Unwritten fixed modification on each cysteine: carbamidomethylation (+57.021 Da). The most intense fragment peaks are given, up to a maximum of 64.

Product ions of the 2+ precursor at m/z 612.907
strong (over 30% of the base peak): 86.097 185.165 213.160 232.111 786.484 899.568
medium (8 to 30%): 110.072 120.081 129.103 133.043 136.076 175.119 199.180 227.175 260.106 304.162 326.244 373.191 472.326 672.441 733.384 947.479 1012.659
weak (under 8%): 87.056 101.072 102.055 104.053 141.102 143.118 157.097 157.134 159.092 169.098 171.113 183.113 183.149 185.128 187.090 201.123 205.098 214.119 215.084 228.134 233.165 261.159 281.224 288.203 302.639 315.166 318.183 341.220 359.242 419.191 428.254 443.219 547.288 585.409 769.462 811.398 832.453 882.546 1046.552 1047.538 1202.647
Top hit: LVILNSLIALR
Reliability: confident
Modifications: none; Calculated mass: 1223.7965 Da; Intensity explained: 59%; Cleavages seen: 9 of 10; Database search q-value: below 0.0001; From protein: Coatomer subunit beta (EmuJ_000777200, A0A068Y5X9); Residues: 301-311; Species: Echinococcus multilocularis; Observed mass: 1223.799 Da; Residues the ladder does not order: L1-V2
Fragment matches:
86.097	imm(L/I)
87.056	imm(N)
157.134	IA-CO internal
175.119	y1
183.113	SL-H2O internal
185.128	IA internal
185.165	a2
199.180	IL-CO internal
201.123	SL internal
213.160	b2
227.175	IL internal
228.134	LN internal
288.203	y2
315.166	LNS internal
326.244	b3
341.220	ILN internal
359.242	y3
428.254	ILNS internal
472.326	y4
585.409	y5
672.441	y6
769.462	y7-NH3
786.484	y7
882.546	y8-NH3
899.568	y8
1012.659	y9

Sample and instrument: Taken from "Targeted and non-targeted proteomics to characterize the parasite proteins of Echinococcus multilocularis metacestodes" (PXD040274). Sample origin: Echinococcus multilocularis. Sample details: material: metacestode vesicle tissue; method: nanoLC C18, Q Exactive, data-dependent label-free. The enzyme used for digestion was trypsin. The method of fragmentation was HCD.